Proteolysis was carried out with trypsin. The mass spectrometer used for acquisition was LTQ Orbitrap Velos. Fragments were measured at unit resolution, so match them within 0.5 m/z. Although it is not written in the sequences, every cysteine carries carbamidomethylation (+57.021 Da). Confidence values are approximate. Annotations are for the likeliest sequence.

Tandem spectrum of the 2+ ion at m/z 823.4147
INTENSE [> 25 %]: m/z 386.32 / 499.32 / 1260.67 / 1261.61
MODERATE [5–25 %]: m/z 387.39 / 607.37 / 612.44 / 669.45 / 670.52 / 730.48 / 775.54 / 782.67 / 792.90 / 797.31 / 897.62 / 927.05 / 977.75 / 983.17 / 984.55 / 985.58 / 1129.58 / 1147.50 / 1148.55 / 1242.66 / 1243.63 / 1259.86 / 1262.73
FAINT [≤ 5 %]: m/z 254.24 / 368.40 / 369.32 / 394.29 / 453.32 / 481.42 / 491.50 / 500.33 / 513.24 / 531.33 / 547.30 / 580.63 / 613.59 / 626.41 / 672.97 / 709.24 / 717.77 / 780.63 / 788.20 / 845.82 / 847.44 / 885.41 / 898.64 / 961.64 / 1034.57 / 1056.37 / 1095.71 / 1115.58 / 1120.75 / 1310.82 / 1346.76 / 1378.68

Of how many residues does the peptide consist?
Number of residues: 17.

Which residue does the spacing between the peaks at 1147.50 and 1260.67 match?
That is a gap of 113.17, so it matches leucine or isoleucine (L/I) (residue mass 113.08).

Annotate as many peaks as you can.
386.32,y4
1260.67,b13
499.32,y5
1261.61,b13+i
984.55,y10
669.45,y7
1242.66,b13-H2O or y13-NH3
1147.50,b12
985.58,y10+i
1148.55,b12+i
1129.58,b12-H2O
612.44,y6
670.52,y7+i
897.62,y9
1259.86,y13
782.67,y8
730.48,y15(2+)
788.20,y16(2+)
1115.58,y11
898.64,y9+i
500.33,y5+i
1034.57,b11
613.59,y6+i
531.33,b6
513.24,b6-H2O
481.42,y5-H2O
1346.76,y14

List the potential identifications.
ADISGSMSDLGLIPGGR
ID confidence: 0.99

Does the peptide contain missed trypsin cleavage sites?
Missed sites: 0.